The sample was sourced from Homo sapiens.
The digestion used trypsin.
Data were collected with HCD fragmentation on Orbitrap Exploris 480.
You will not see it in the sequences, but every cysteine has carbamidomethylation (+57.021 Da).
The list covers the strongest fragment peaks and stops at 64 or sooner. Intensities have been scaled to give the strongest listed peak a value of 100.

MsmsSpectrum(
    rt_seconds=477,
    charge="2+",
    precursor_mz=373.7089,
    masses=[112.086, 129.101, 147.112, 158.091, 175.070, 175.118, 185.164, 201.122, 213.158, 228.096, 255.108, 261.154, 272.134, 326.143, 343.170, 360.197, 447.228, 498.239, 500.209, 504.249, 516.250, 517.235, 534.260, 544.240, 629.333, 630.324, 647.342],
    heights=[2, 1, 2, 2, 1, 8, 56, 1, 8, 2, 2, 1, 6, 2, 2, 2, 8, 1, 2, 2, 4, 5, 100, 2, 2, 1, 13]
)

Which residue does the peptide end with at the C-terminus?
Arginine (R)

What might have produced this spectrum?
{"VISSANR": 0.99}

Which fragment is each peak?
112.086 [immonium R-NH3], 158.091 [y1-NH3], 175.070 [int SS], 175.118 [y1], 185.164 [a2], 201.122 [int IS], 213.158 [b2], 272.134 [y2-NH3], 343.170 [y3-NH3], 360.197 [y3], 447.228 [y4], 516.250 [y5-H2O], 517.235 [y5-NH3], 534.260 [y5], 629.333 [y6-H2O], 647.342 [y6]